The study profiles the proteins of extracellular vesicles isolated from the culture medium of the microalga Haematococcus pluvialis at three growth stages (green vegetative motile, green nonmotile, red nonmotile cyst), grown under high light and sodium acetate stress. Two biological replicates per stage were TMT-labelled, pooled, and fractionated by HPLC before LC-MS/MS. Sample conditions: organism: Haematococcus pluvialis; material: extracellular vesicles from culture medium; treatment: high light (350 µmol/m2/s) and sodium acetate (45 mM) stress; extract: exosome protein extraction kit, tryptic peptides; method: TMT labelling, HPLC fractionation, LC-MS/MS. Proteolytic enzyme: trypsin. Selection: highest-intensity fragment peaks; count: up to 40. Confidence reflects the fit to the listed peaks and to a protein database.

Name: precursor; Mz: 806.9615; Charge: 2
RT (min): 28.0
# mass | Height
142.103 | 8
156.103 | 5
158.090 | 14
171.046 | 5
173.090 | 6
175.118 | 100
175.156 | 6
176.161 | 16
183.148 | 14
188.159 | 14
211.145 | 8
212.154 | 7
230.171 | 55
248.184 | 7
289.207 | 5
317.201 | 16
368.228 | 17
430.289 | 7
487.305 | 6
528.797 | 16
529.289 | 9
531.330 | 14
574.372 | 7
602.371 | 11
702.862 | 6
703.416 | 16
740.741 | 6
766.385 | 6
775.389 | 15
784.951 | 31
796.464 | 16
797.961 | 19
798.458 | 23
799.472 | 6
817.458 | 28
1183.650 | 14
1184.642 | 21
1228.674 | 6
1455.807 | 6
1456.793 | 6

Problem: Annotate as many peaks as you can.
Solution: y1 +R at 175.12; y8 at 796.46; y12 at 1183.65; b1 +(+229.16)-S at 317.20; b2 +I at 430.29; b3 +T at 531.33; b4 +A at 602.37; b5 +T at 703.42; b6 +N at 817.46; b11 at 1228.67; y1-NH3 at 158.09; y3-NH3 at 368.23; a1 at 289.21; a4 at 574.37; precursor-H2O++ at 797.96; precursor-NH3++ at 798.46; internal TA at 173.09; internal PI-CO at 183.15; internal PI at 211.15; intact tag at 230.17

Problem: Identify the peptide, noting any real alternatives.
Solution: (+229.16)-SITATNPAAATPIR
How sure: high

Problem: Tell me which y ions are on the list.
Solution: y1, y8 and y12.